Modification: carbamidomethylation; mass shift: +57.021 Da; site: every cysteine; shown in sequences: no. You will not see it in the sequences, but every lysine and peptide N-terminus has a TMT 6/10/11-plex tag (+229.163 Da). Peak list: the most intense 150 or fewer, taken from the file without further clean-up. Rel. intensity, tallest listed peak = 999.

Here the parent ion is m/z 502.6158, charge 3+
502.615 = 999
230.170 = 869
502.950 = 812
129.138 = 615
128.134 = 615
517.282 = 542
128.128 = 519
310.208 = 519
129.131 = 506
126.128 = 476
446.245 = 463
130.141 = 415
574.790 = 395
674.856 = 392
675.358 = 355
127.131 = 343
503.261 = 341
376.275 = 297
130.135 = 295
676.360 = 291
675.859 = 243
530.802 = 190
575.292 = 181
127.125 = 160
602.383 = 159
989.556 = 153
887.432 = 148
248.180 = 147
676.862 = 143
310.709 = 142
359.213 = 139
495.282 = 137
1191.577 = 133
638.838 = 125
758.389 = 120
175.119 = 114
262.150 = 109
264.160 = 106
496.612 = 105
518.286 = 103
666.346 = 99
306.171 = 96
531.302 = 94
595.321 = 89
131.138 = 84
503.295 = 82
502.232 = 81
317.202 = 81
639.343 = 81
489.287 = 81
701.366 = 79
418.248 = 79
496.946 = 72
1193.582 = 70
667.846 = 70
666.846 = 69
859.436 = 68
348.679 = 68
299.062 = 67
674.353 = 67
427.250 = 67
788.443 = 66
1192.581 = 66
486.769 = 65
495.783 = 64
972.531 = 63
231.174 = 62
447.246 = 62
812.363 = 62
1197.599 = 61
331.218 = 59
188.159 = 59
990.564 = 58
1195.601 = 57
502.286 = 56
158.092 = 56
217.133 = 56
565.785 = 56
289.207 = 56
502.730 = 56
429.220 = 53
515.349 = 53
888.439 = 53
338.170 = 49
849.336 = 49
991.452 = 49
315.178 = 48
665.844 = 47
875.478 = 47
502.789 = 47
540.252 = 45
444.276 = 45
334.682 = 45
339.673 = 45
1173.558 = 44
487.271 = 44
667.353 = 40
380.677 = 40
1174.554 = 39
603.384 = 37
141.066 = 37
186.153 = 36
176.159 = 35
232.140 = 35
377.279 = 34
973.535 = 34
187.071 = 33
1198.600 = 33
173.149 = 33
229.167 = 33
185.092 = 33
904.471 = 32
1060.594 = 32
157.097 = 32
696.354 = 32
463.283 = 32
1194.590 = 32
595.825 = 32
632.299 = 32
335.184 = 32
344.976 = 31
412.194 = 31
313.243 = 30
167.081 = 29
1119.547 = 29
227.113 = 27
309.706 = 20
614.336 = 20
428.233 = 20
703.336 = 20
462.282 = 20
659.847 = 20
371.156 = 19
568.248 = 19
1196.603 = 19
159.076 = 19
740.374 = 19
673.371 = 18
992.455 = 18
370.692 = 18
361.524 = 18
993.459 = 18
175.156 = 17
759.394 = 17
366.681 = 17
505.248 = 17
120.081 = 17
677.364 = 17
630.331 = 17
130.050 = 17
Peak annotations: 376.275 is y1; 310.208 is y3++; 989.556 is y7; 495.282 is y7++; 1060.594 is y8; 530.802 is y8++; 595.321 is y9++; 317.202 is b1; 446.245 is b2; 517.282 is b3; 614.336 is b4; 701.366 is b5; 758.389 is b6; 887.432 is b7; 565.785 is b9++; 515.349 is y2-NH3; 602.383 is y3-NH3; 788.443 is y5-NH3; 875.478 is y6-NH3; 972.531 is y7-NH3; 486.769 is y7-NH3++; 428.233 is b2-H2O; 740.374 is b6-H2O; 289.207 is a1; 418.248 is a2; 489.287 is a3; 673.371 is a5; 859.436 is a7; 496.612 is parent-H2O+++; 502.615 is parent+++; 157.097 is PS-CO internal; 159.076 is GE-CO internal; 167.081 is PS-H2O internal; 185.092 is PS internal; 187.071 is GE internal; 371.156 is PSGE internal; 230.170 is intact tag; 126.128 is reporter; 127.125 is reporter; 127.131 is reporter; 128.128 is reporter; 128.134 is reporter; 129.131 is reporter; 129.138 is reporter; 130.135 is reporter; 130.141 is reporter; 131.138 is reporter; 231.174 is intact tag iso1; 310.709 is y3++ iso1; 377.279 is y1 iso1; 447.246 is b2 iso1; 487.271 is y7-NH3++ iso1; 495.783 is y7++ iso1; 496.946 is parent-H2O+++ iso1; 502.950 is parent+++ iso1; 518.286 is b3 iso1; 531.302 is y8++ iso1; 595.825 is y9++ iso1; 603.384 is y3-NH3 iso1; 759.394 is b6 iso1; 888.439 is b7 iso1; 973.535 is y7-NH3 iso1; 990.564 is y7 iso1
ID: SEAPSGESRK
Estimated probability: 0.99
Monoisotopic mass: 1504.8251 Da; Precursor error: +0.3 ppm; Explained intensity: 65%; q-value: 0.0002; Order taken from the database: S8-R9

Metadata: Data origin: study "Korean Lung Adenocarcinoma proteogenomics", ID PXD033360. The sample material stems from Homo sapiens. The protein sample was treated with trypsin for digestion. Instrument = Q Exactive; fragmentation = HCD.